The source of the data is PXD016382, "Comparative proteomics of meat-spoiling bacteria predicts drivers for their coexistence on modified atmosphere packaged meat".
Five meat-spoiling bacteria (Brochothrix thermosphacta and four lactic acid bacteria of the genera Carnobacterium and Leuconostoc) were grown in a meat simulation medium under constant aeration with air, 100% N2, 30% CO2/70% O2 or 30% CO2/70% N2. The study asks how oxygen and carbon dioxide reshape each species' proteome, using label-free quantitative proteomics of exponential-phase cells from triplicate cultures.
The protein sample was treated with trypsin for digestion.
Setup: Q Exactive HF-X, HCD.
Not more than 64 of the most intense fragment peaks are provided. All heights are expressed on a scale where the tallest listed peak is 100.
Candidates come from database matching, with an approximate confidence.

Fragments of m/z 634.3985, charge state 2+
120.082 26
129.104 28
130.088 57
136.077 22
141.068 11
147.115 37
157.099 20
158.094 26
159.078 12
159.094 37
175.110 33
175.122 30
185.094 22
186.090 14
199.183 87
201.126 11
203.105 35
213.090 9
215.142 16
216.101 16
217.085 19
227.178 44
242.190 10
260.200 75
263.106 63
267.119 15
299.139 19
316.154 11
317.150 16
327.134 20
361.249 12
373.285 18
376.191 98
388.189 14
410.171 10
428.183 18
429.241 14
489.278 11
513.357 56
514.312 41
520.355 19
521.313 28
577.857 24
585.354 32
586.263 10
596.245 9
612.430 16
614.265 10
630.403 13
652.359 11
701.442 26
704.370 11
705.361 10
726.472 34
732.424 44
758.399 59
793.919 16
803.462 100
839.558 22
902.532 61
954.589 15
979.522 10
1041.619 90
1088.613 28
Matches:
#1 ILSDLNVPLKR (prob. 99%)
Calculated mass: 1266.7660 Da
Mass error: +13.0 ppm
Explained intensity: 27%
Backbone bonds with an ion: 8 of 10
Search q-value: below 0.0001
Order not fixed by the main ion series: P8-K10
Annotation: 1041.619 y9 | 199.183 a2 | 513.357 y4 | 227.178 b2 | 726.472 y6 | 175.122 y1 | 521.313 y9^2 | 158.094 y1-NH3 | 577.857 y10^2 | 839.558 y7 | 612.430 y5 | 954.589 y8 | 429.241 b4 | 316.154 int(LSD)